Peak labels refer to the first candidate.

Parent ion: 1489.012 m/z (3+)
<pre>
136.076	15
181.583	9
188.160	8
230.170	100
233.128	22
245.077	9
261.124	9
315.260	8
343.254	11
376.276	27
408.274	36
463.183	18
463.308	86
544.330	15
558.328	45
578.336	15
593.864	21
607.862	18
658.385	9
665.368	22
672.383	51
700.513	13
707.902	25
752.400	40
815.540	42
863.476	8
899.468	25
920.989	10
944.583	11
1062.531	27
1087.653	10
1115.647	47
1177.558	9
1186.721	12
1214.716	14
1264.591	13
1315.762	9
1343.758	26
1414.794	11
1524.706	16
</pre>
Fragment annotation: 376.276 y1+ +K[TMT6plex] | 463.308 y2+ +S | 578.336 y3+ +D | 665.368 y4+ +S | 752.400 y5+ +S | 899.468 y6+ +F | 1062.531 y7+ +Y | 1177.558 y8+ +D | 1264.591 y9+ +S | 1524.706 y11+ +PY | 343.254 b1+ +[TMT6plex]-L | 700.513 b2+ +K[TMT6plex] | 815.540 b3+ +D | 408.274 b3++ | 944.583 b4+ +E | 1115.647 b6+ +GN | 558.328 b6++ | 1214.716 b7+ +V | 607.862 b7++ | 1343.758 b8+ +E | 672.383 b8++ | 1414.794 b9+ +A | 707.902 b9++ | 863.476 b12-H3PO4++ | 920.989 b13-H3PO4++ | 315.260 a1+ | 1087.653 a6+ | 1186.721 a7+ | 1315.762 a8+ | 233.128 internal PY-CO | 245.077 internal DE | 261.124 internal PY | 463.183 internal DPYS | 136.076 imm. Y | 230.170 whole tag
Rank 1: [TMT6plex]-LK[TMT6plex]DEGNVEALT[Phospho]DDGEEGSIDEADPYSDYFSSDSK[TMT6plex], 98%
Elemental formula: C179[13C]12H290N40[15N]3O77P; Calculated monoisotopic mass: 4464.0150 Da; Share of listed intensity explained: 93%; From protein: P-type Ca(2+) transporter (PF3D7_0106300, Q76NN8); Protein's organism: Plasmodium falciparum; Neutral mass: 4464.014 Da; Order not shown by the fragments: G5-N6, L10-D23, P24-Y25

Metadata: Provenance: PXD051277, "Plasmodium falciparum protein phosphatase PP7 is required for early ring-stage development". Organism(s): Plasmodium falciparum 3D7. Conditions of this sample: strain: 3D7 DiCre PP7-HA:loxP; material: schizonts (saponin-lysed parasite pellet); medium: RPMI 1640 with Albumax II in human erythrocytes; extract: SMOAC phosphopeptide enrichment, basic reversed-phase fractionation; tmt channels: vehicle (DMSO) vs rapamycin-induced PP7 disruption, 5 each; fraction: fraction 4. Protease used: trypsin. The instrument in this experiment was Orbitrap Eclipse; ions were fragmented by HCD.